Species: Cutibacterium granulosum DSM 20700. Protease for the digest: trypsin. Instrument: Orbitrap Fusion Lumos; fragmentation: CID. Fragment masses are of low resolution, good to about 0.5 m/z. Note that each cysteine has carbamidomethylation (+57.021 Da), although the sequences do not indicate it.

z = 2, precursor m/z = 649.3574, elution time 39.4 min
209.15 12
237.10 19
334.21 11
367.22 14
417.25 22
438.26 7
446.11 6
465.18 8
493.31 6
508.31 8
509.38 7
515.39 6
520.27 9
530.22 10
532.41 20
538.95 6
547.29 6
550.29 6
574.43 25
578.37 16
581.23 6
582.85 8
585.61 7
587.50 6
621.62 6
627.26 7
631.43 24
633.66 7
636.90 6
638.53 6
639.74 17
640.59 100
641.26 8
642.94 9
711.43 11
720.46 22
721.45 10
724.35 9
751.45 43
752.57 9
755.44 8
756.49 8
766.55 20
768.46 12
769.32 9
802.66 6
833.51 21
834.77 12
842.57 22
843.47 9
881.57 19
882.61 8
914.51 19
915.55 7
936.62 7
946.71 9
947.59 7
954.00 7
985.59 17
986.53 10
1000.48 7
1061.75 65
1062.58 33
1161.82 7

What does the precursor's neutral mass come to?
1296.700 Da [(m/z − 1.00728) × 2].

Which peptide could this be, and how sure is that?
HVDLLSITSGQK (confidence 99%)

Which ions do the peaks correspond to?
y_5 (520.27) | y_7 +SI (720.46) | y_8 +L (833.51) | y_8++ (417.25) | y_9 +L (946.71) | y_10 +D (1061.75) | b_2 +HV (237.10) | b_4 +DL (465.18) | b_5 +L (578.37) | b_3-H2O (334.21) | a_2 (209.15) | a_5 (550.29) | prec-H2O++ (640.59) | y_7 M+1 (721.45) | y_10 M+1 (1062.58)